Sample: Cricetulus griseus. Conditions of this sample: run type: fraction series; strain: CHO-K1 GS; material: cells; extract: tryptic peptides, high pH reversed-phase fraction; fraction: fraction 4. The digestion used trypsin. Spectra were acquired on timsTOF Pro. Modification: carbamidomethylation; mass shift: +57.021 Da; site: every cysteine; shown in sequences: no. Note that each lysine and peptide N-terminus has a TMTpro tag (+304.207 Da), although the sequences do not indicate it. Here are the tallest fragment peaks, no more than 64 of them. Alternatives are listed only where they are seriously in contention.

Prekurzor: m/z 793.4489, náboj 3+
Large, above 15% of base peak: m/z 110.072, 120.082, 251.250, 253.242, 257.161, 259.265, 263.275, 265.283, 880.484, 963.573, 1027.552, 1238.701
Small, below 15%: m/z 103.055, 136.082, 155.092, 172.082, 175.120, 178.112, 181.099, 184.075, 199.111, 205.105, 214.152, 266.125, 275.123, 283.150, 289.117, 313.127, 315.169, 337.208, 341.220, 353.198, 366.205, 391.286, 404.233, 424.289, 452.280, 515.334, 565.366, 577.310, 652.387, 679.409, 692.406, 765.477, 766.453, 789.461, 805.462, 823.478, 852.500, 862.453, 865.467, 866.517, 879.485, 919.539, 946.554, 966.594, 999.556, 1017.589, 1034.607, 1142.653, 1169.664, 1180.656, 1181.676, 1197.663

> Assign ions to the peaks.
- 175.120: y1
- 515.334: y4
- 652.387: y5
- 765.477: y6
- 866.517: y7
- 963.573: y8
- 1034.607: y9
- 1181.676: y10
- 1238.701: y11
- 452.280: b1
- 565.366: b2
- 679.409: b3
- 766.453: b4
- 880.484: b6
- 1027.552: b7
- 1197.663: b9
- 257.161: y2-NH3
- 946.554: y8-NH3
- 1017.589: y9-NH3
- 805.462: b5-H2O
- 424.289: a1
- 999.556: a7
- 1169.664: a9
- 266.125: int(HQ)
- 341.220: int(QIV)
- 577.310: int(PTIHQ)
- 110.072: imm. H
- 120.082: imm. F

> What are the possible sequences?
FLNSGGFIGFAPTIHQIVR [99%]

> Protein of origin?
procollagen-lysine 5-dioxygenase (A0A8C2MCH2), residues 167 to 185 (not unique: other genes encoding it, 1).